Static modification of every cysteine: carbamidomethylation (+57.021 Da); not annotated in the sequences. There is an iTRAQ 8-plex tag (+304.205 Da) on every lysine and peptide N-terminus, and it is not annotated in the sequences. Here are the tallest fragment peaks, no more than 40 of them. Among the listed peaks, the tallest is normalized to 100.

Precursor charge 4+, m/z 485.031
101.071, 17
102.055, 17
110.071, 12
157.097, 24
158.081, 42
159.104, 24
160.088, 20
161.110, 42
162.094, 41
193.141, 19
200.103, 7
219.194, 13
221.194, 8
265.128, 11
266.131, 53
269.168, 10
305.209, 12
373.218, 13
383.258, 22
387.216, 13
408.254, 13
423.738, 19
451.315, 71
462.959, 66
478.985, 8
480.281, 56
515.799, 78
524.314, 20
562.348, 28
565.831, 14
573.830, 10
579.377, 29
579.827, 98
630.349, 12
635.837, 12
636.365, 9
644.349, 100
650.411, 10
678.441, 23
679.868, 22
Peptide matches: {"GREQALAQEAQK": "99%"}
Modifications: only the fixed ones
Explained intensity: 53%
Backbone bonds with an ion: 7 of 11
Protein's organism: Phaeodactylum tricornutum
Measured neutral mass: 1936.095 Da
Order taken from the database: G1-A5
Peaks accounted for:
451.315  y1
579.377  y2
650.411  y3
423.738  b5 2+
480.281  b6 2+
515.799  b7 2+
579.827  b8 2+
644.349  b9 2+
679.868  b10 2+
562.348  y2-NH3
630.349  b3-NH3
635.837  b9-NH3 2+
200.103  internal-QA
101.071  Imm-Q
102.055  Imm-E
305.209  tag ion

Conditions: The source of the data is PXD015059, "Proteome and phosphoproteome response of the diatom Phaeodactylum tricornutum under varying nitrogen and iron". The sample was sourced from Phaeodactylum tricornutum. Recorded for this sample: material: cells. enzyme=trypsin. Acquisition was done on LTQ Orbitrap Velos.